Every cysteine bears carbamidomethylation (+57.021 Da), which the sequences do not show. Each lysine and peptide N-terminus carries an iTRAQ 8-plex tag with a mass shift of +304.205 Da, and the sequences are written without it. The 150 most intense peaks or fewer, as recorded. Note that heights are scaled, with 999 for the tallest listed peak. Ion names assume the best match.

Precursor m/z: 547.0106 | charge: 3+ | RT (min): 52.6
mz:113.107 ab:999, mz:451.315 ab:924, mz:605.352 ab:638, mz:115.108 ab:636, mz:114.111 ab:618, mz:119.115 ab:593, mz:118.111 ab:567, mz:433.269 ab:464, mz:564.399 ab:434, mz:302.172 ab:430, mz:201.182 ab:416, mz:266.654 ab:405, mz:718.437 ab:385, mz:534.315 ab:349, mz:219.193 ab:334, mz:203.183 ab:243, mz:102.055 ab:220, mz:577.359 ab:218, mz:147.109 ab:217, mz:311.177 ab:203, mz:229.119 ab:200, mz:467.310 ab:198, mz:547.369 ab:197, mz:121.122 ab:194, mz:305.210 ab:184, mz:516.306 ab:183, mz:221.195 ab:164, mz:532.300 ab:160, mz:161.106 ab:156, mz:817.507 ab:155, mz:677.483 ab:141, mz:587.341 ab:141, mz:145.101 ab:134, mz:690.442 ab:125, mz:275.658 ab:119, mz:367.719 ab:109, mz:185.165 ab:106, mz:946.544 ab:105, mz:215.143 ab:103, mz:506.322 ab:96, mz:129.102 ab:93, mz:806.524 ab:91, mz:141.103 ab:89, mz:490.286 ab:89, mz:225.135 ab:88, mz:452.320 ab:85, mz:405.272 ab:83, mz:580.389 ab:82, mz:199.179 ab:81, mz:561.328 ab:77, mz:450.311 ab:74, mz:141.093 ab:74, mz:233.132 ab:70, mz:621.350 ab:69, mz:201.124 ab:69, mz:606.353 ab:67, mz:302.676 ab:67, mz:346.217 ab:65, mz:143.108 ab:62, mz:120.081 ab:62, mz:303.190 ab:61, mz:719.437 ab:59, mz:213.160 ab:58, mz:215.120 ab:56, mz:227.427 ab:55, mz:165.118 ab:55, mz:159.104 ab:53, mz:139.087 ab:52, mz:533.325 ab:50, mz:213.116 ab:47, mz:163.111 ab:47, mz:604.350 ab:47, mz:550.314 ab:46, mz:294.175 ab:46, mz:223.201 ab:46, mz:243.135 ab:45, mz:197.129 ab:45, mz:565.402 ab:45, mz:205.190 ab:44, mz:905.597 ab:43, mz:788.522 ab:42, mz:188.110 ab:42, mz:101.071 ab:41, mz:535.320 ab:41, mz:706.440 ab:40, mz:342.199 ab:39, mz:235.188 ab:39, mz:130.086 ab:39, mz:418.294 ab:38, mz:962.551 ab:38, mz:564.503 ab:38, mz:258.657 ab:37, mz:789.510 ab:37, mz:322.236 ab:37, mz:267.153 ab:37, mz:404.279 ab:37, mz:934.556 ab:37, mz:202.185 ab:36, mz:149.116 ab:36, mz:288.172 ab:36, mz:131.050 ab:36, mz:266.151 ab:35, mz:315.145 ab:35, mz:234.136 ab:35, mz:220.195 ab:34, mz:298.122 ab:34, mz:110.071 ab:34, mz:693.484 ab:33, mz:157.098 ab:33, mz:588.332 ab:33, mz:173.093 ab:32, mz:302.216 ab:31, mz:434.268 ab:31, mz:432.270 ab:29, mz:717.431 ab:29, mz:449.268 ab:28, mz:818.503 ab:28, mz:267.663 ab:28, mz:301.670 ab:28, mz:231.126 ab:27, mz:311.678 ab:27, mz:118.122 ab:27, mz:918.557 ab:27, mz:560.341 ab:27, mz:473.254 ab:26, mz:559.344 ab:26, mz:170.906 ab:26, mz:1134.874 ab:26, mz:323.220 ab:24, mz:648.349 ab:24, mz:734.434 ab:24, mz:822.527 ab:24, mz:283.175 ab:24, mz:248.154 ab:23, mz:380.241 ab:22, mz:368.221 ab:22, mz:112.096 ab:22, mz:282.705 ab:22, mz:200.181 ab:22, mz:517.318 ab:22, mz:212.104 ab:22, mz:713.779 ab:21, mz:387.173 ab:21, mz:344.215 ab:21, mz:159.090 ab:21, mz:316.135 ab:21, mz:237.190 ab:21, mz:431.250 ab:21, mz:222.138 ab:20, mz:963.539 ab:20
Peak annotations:
Imm-Q: 101.071
Imm-E: 102.055
tag reporter: 113.107
tag reporter: 114.111
tag reporter: 115.108
tag reporter: 118.111
tag reporter: 118.122
tag reporter: 119.115
tag reporter: 121.122
y2^2: 282.705
intact tag: 305.210
b1: 418.294
y1: 451.315
y1 13C: 452.320
y7-17^2: 559.344
y2: 564.399
y2 13C: 565.402
y3: 677.483
a4: 706.440
b4: 734.434
y4-18: 788.522
y4: 806.524
y5: 905.597
Shortlist:
  ISQTVEILK	0.99
Elemental formula: C60[13C]14H131N17[15N]2O21
Error: -4.7 ppm
Explained intensity: 36%
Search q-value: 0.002
Neutral mass: 1638.010 Da

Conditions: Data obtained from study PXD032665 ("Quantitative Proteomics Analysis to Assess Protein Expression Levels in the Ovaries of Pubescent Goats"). Sample from Capra hircus. Conditions of this sample: strain: Anhui white goat; material: ovary; itraq mix: prepubertal and pubertal ovaries. Digested with trypsin. Which instrument? Q Exactive HF.